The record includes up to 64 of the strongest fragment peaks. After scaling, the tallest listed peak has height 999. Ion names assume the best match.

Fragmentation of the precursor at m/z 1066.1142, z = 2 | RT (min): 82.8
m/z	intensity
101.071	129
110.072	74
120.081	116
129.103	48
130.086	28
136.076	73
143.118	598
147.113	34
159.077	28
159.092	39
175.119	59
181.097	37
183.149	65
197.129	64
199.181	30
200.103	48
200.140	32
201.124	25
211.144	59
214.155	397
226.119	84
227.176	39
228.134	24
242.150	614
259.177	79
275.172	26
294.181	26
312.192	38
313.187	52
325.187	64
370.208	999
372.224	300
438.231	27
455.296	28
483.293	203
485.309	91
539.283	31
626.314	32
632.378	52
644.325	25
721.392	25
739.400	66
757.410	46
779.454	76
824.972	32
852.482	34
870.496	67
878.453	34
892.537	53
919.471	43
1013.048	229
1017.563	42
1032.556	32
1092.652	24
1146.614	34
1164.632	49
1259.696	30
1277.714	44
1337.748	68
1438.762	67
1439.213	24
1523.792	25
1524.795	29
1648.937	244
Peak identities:
ion	m/z
y1	147.113
y2	275.172
y3	372.224
y4	485.309
y5	632.378
y6	779.454
y7	892.537
y9	1092.652
y12	1337.748
y15	1648.937
y15 2+	824.972
b2	242.150
b3	370.208
b4	483.293
y1-H2O	129.103
y1-NH3	130.086
a1	143.118
a2	214.155
a4	455.296
int(TG)	159.077
int(LP-CO)	183.149
int(II-CO)	199.181
int(AQ)	200.103
int(SI)	201.124
int(LP)	211.144
int(PQ)	226.119
int(II)	227.176
int(PLT-H2O)	294.181
int(PLT)	312.192
int(AQL)	313.187
imm(Q)	101.071
imm(F)	120.081
Interpretation: [+57.0215]-IAQLPLTGSTSIIFFLPQK
Chance of being right: 0.75

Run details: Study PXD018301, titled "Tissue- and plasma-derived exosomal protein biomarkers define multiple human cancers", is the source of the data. The study's record names Homo sapiens and Mus musculus. Conditions of this sample: strain: 4T1 (breast cancer cell line); material: exosomes from cell culture supernatant; extract: sequential ultracentrifugation, tryptic digest. Digestion of the proteins employed trypsin. Method used for fragmentation: HCD.